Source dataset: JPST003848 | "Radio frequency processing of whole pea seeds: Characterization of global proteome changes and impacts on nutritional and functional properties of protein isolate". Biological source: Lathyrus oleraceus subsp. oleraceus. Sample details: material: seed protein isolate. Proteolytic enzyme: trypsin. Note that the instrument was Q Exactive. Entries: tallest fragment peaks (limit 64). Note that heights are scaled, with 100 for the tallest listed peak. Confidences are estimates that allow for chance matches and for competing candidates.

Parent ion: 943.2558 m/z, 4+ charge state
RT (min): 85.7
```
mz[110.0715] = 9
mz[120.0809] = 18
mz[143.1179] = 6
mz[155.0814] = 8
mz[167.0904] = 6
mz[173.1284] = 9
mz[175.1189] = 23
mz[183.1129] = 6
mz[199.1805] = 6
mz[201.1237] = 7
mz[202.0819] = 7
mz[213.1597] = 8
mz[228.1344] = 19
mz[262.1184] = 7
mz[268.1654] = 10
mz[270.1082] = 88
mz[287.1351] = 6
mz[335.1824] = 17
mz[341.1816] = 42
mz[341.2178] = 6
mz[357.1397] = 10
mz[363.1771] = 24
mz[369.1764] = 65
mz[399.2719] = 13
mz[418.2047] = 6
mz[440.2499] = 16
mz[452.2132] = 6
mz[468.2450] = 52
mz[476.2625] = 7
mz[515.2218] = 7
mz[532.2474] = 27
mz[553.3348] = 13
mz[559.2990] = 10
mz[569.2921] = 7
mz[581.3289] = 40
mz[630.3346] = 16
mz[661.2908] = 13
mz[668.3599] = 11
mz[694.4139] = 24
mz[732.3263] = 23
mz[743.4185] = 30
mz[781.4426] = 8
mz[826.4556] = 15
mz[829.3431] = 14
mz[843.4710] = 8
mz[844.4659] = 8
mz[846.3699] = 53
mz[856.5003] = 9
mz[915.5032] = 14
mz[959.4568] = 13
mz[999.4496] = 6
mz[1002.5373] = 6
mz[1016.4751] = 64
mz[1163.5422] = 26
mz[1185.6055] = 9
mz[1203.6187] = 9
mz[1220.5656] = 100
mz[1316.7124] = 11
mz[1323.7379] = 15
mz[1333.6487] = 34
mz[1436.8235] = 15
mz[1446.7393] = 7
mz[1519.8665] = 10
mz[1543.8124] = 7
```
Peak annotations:
imm(H): 110.0715
imm(F): 120.0809
int(PG): 155.0814
a(2)+: 173.1284
y(1)+: 175.1189
b(2)-H2O+: 183.1129
b(2)+: 201.1237
int(SN): 202.0819
int(VI): 213.1597
int(NL): 228.1344
int(GFG): 262.1184
int(PVA): 268.1654
int(PGD): 270.1082
y(2)-NH3+: 287.1351
int(LNL): 341.2178
int(SPGD): 357.1397
int(PAGH): 363.1771
int(PGDV): 369.1764
y(3)+: 418.2047
b(5)-H2O+: 452.2132
int(PGDVV): 468.2450
y(4)-NH3+: 515.2218
y(4)+: 532.2474
int(PVAITA): 553.3348
int(PAGHPV): 559.2990
b(6)+: 569.2921
int(PGDVVI): 581.3289
y(5)+: 661.2908
b(7)+: 668.3599
y(6)+: 732.3263
b(8)+: 781.4426
y(7)-NH3+: 829.3431
y(7)+: 846.3699
y(8)+: 959.4568
y(9)-NH3+: 999.4496
y(9)+: 1016.4751
y(10)+: 1163.5422
y(11)+: 1220.5656
y(12)+: 1333.6487
y(13)+: 1446.7393
Best candidate: LSPGDVVIIPAGHPVAITASSNLNLLGFGINAENNER
Estimated confidence: strong
Next best: none close
Modifications: none
Chemical formula: C166H269N47O53
Cleavages seen: 16 of 36
Protein: Convicilin (cvc, Q9M3X6)
Position in protein: 508-544
Residues the ladder does not order: L1-S2, P3-V6, I9-N24, N35-E36